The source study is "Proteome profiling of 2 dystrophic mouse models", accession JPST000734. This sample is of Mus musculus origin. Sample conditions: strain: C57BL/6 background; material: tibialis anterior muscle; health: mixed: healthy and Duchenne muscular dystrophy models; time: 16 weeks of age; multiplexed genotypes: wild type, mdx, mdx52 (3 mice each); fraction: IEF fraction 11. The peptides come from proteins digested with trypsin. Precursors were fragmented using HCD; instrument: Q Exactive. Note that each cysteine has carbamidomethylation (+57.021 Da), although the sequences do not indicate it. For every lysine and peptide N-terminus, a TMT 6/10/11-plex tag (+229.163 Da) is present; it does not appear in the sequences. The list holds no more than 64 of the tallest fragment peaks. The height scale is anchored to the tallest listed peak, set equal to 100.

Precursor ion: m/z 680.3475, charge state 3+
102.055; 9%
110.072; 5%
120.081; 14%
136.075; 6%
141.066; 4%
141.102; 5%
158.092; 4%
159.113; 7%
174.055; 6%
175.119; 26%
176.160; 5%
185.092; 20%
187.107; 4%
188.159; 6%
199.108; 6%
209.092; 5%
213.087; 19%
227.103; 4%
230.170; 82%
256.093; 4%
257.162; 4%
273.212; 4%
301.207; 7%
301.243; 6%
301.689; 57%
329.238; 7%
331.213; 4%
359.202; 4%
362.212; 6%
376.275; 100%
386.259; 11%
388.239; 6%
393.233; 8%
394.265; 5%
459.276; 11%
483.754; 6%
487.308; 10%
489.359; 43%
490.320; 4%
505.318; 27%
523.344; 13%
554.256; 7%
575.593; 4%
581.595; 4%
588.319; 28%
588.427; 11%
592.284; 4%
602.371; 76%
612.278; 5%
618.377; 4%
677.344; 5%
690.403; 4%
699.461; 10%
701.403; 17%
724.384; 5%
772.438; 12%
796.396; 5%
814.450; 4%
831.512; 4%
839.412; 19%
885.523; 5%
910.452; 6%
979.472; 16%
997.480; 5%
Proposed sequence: YLW[+31.9898]DASVEPDPEK
Confidence: very likely
Mods: dioxidation on W3; Calculated mass: 2038.0301 Da; Protein: NADH dehydrogenase [ubiquinone] 1 beta subcomplex subunit 7 (Ndufb7, Q9CR61); Taxon: Mus musculus; Observed mass: 2038.021 Da; Order not shown by the fragments: L2-W3, V7-E8
What each peak is:
imm(E) 102.055
imm(Y) 136.075
internal SV-CO 159.113
internal PD-CO 185.092
internal SV 187.107
internal EP-CO 199.108
internal EP-H2O 209.092
internal PD 213.087
internal EP 227.103
whole tag 230.170
y3^2 301.689
y4^2 359.202
y1 376.275
b1 393.233
y2-H2O 487.308
y2 505.318
y3 602.371
b3 724.384
y5 814.450
b4 839.412
b5 910.452
b6-H2O 979.472
b6 997.480